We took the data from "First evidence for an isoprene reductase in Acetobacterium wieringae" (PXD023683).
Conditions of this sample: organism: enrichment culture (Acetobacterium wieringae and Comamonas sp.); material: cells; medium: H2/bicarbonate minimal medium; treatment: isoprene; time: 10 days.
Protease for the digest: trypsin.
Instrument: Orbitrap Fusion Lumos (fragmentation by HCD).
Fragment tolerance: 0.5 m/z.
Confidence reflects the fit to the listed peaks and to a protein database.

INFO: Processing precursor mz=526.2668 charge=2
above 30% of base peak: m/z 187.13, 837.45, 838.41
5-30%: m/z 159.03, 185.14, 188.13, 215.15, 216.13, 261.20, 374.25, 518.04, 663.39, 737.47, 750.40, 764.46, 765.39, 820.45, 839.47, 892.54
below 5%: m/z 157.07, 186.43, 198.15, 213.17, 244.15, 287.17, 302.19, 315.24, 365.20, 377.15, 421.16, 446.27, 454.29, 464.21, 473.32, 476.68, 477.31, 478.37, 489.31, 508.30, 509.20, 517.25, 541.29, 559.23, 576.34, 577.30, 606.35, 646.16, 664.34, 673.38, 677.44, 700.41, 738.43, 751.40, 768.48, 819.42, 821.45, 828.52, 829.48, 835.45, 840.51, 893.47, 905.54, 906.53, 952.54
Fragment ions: 261.20 = y2 +NK, 374.25 = y3 +L, 489.31 = y4 +D, 576.34 = y5 +S, 663.39 = y6 +S, 750.40 = y7 +S, 837.45 = y8 +S, 215.15 = b2 +TI, 302.19 = b3 +S, 905.54 = b9, 244.15 = y2-NH3, 819.42 = y8-H2O, 820.45 = y8-NH3, 187.13 = a2, 664.34 = y6 isotope, 751.40 = y7 isotope, 821.45 = y8-NH3 isotope, 838.41 = y8 isotope, 906.53 = b9 isotope
Candidate: TISSSSDLNK (confidence 99%)
Mods: none | Chemical formula: C42H74N12O19 | Monoisotopic mass: 1050.5193 Da | Intensity explained: 62% | Backbone bonds with an ion: 8 of 9 | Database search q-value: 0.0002 | Precursor neutral mass: 1050.519 Da | Residues the ladder does not order: T1-I2